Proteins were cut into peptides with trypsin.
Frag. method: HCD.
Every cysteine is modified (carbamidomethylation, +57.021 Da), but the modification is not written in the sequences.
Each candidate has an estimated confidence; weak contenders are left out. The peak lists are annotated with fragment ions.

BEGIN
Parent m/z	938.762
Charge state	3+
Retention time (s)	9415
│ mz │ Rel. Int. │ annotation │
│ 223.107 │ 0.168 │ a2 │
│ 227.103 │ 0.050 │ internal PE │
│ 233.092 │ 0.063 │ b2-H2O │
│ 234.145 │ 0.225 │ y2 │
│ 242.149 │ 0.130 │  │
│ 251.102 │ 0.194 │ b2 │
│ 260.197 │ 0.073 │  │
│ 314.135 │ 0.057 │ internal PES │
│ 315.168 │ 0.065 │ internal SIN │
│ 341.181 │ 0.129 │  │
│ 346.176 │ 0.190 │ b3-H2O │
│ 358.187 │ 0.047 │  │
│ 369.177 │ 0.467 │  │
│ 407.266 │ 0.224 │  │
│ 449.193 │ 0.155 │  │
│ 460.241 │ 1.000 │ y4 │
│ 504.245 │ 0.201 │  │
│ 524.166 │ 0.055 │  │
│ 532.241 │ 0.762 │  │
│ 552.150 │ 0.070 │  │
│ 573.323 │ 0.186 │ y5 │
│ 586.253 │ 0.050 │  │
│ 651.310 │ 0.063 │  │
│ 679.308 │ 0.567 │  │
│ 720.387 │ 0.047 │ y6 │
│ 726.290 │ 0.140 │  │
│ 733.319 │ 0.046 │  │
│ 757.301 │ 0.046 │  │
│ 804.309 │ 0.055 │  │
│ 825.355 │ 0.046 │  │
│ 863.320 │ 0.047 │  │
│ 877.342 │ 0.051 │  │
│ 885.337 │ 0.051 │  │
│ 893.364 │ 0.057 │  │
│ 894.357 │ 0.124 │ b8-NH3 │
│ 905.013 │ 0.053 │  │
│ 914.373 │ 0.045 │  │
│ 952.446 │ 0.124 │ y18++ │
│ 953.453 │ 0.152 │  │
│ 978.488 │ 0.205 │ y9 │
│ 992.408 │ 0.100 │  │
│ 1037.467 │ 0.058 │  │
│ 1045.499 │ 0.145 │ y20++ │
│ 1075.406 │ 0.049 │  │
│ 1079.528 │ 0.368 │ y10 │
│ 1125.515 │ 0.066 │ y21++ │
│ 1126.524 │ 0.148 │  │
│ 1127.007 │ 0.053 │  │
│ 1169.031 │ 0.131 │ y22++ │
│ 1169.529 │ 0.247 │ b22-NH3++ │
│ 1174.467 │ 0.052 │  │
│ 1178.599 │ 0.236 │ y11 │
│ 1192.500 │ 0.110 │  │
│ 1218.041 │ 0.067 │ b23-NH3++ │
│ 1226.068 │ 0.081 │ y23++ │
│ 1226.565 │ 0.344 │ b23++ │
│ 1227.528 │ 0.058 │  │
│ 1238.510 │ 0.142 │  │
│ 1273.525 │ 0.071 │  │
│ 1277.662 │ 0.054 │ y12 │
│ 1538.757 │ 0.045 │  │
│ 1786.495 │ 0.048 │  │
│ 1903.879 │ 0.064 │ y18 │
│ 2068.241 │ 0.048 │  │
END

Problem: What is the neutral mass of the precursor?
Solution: First m/z − 1.00728, then × 3: 2813.264 Da.

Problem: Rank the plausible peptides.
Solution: YSINSCSVN[Deamidated]GGHEMVVTGSNFLPESK (0.99)

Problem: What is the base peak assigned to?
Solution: m/z 460.241 = y4; the last 4 residues (PESK), charge 1+.

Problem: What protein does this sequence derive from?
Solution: Nuclear factor of activated T-cells, cytoplasmic 3 (NFATC3, Q12968), residues 605 to 630.